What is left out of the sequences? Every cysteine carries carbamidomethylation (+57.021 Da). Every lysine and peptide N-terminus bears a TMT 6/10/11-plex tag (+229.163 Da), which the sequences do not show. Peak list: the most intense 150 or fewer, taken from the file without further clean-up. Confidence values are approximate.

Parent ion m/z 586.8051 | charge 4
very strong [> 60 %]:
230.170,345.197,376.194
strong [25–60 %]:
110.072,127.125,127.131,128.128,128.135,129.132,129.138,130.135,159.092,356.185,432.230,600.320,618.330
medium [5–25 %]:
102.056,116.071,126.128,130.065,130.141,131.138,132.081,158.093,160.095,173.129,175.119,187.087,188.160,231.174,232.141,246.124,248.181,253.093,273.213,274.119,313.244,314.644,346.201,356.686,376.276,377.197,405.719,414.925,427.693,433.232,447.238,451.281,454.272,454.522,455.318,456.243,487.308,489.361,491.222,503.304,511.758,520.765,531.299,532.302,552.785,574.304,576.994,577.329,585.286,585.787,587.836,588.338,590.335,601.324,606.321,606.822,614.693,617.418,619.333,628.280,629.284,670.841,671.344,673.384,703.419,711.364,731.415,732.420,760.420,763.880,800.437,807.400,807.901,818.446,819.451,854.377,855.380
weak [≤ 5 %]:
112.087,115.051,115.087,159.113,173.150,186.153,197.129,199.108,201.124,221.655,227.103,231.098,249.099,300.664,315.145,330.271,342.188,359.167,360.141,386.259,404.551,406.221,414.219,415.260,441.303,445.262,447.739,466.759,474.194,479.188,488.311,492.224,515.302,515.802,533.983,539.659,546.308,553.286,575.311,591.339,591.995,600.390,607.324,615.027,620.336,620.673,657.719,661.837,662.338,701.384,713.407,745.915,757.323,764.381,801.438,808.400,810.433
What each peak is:
* 175.12 = y(1)+
* 376.19 = y(4)+
* 491.22 = y(5)+
* 628.28 = y(6)+
* 314.64 = y(6)++
* 757.32 = y(7)+
* 854.38 = y(8)+
* 427.69 = y(8)++
* 606.32 = y(9)++
* 404.55 = y(9)+++
* 670.84 = y(10)++
* 763.88 = y(11)++
* 807.40 = y(12)++
* 345.20 = b(1)+
* 432.23 = b(2)+
* 531.30 = b(3)+
* 618.33 = b(4)+
* 731.42 = b(5)+
* 818.45 = b(6)+
* 745.92 = b(9)++
* 158.09 = y(1)-NH3+
* 359.17 = y(4)-NH3+
* 474.19 = y(5)-NH3+
* 661.84 = y(10)-H2O++
* 414.22 = b(2)-H2O+
* 600.32 = b(4)-H2O+
* 713.41 = b(5)-H2O+
* 800.44 = b(6)-H2O+
* 503.30 = a(3)+
* 590.34 = a(4)+
* 703.42 = a(5)+
* 115.05 = internal GG
* 173.13 = internal SL-CO
* 199.11 = internal PE-CO
* 201.12 = internal SL
* 227.10 = internal PE
* 246.12 = internal SW-CO
* 253.09 = internal HD
* 274.12 = internal SW
* 455.32 = internal KP
* 479.19 = internal PEHD
* 487.31 = internal EK
* 673.38 = internal WEK
* 760.42 = internal SWEK
* 102.06 = E immonium
* 110.07 = H immonium
* 112.09 = R-NH3 immonium
* 159.09 = W immonium
* 230.17 = whole tag
* 126.13 = reporter ion
* 127.13 = reporter ion
* 127.13 = reporter ion
* 128.13 = reporter ion
* 128.14 = reporter ion
* 129.13 = reporter ion
* 129.14 = reporter ion
* 130.14 = reporter ion
* 130.14 = reporter ion
* 131.14 = reporter ion
* 160.10 = W immonium 13C
* 231.17 = whole tag 13C
* 315.15 = y(6)++ 13C
* 346.20 = b(1)+ 13C
* 377.20 = y(4)+ 13C
* 433.23 = b(2)+ 13C
* 488.31 = internal EK 13C
* 492.22 = y(5)+ 13C
* 532.30 = b(3)+ 13C
* 591.34 = a(4)+ 13C
* 601.32 = b(4)-H2O+ 13C
* 606.82 = y(9)++ 13C
* 607.32 = y(9)++ 13C2
* 619.33 = b(4)+ 13C
* 620.34 = b(4)+ 13C2
* 629.28 = y(6)+ 13C
* 662.34 = y(10)-H2O++ 13C
* 671.34 = y(10)++ 13C
* 732.42 = b(5)+ 13C
* 764.38 = y(11)++ 13C
* 801.44 = b(6)-H2O+ 13C
* 807.90 = y(12)++ 13C
* 808.40 = y(12)++ 13C2
* 819.45 = b(6)+ 13C
* 855.38 = y(8)+ 13C
Ranking:
  N[Deamidated]SVSLSWEKPEHDGGSR | firm, 99%
Molecular formula: C95[13C]8H160N26[15N]2O34; Mass error: +2.2 ppm; Source protein: Titin (Ttn, A2ASS6); Protein positions: 23852-23868; Taxon: Mus musculus

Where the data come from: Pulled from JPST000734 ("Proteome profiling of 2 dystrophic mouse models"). The sample was obtained from Mus musculus. The sample: strain: C57BL/6 background; material: tibialis anterior muscle; health: mixed: healthy and Duchenne muscular dystrophy models; time: 16 weeks of age; multiplexed genotypes: wild type, mdx, mdx52 (3 mice each); fraction: IEF fraction 60. enzyme=trypsin. Instrument: Q Exactive, HCD.